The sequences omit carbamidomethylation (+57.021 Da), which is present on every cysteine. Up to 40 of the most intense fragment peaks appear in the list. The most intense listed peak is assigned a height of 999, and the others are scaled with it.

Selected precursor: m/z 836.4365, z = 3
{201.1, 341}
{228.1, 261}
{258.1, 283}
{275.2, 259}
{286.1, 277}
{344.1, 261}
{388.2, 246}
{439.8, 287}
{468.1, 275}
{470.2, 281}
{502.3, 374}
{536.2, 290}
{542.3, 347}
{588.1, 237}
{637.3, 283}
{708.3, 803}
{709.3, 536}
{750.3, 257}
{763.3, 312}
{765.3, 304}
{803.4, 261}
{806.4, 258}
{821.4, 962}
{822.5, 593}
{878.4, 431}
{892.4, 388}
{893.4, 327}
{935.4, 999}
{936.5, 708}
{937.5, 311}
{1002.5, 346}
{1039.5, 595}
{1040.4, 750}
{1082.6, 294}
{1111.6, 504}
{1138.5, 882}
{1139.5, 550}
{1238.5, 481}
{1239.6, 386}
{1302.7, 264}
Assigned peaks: y2 = 275.2 | y3 = 388.2 | y4 = 502.3 | y6 = 763.3 | y7 = 892.4 | y8 = 1039.5 | y9 = 1138.5 | b5 = 536.2 | b6 = 637.3 | b7 = 708.3 | b8 = 821.4 | b9 = 878.4 | b9++ = 439.8 | b10 = 935.4 | b10++ = 468.1 | b11 = 1082.6 | b11++ = 542.3 | y2-NH3 = 258.1 | y14-H2O++ = 806.4 | b8-H2O = 803.4 | b8 isotope = 822.5 | b10 isotope = 936.5 | y9 isotope = 1139.5
Best hit: HGIDITALGGFSSIVFENFNLQK
Chance of being right: 0.99
Calculated monoisotopic mass: 2506.2856 Da
Mass error: +0.8 ppm
Share of listed intensity explained: 64%
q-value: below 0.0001
From protein: Long-chain acyl-[acyl-carrier-protein] reductase (Tery_2279, Q112R9)
Precursor neutral mass: 2506.288 Da
Order not shown by the fragments: H1-I5, S12-I14, N18-F19, Q22-K23

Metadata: Source species: Trichodesmium erythraeum IMS101. Conditions of this sample: strain: IMS101. The proteins underwent trypsin digestion. The instrument was Orbitrap Fusion. The fragment scans are low resolution (about ±0.5 m/z).